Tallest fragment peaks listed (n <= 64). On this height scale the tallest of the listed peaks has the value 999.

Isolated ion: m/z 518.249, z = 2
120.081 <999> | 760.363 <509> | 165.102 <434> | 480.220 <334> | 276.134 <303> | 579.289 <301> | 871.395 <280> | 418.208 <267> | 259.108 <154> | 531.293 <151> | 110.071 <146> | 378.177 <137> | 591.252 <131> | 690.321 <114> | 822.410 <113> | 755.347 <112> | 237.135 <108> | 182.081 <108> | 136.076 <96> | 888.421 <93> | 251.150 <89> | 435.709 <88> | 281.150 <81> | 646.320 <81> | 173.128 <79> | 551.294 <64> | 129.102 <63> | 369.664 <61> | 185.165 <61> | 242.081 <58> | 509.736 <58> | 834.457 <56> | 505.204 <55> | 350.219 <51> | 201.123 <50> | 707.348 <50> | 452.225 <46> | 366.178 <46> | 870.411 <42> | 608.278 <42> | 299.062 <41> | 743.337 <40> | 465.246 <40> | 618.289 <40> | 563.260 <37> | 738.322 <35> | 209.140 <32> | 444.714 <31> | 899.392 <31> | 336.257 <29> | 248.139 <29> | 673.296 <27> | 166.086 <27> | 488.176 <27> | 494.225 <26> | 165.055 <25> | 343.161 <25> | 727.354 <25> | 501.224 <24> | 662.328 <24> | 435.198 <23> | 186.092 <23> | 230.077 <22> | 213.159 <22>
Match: FQNDIHVY 99%
Chemical formula: C48H66N12O14 | Calculated mass: 1034.4821 Da | Explained intensity: 70% | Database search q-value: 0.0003 | Protein match: Delta(24)-sterol reductase (DHCR24, Q15392) | Residues: 401-408
Peaks accounted for: y1 182.081, y2 281.150, y3 418.208, y4 531.293, y5 646.320, y6 760.363, y7 888.421, y7 2+ 444.714, b2 276.134, b4 505.204, b5 618.289, b6 755.347, b6 2+ 378.177, y6-NH3 743.337, y7-H2O 870.411, y7-NH3 871.395, y7-H2O 2+ 435.709, b2-NH3 259.108, b4-NH3 488.176, b6-NH3 738.322, b6-NH3 2+ 369.664, a2 248.139, a6 727.354, precursor-NH3 2+ 509.736, internal-HV-CO 209.140, internal-ND 230.077, internal-HV 237.135, internal-IH 251.150, internal-NDI 343.161, internal-IHV 350.219, internal-DIH 366.178, internal-DIHV 465.246, internal-NDIH 480.220, imm(H) 110.071, imm(F) 120.081, imm(Y) 136.076

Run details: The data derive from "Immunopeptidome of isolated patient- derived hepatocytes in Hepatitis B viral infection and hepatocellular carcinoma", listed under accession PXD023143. The origin of the sample is Homo sapiens. Digestion enzyme: none used. Instrument used: Orbitrap Fusion Lumos. Fragmentation used: HCD.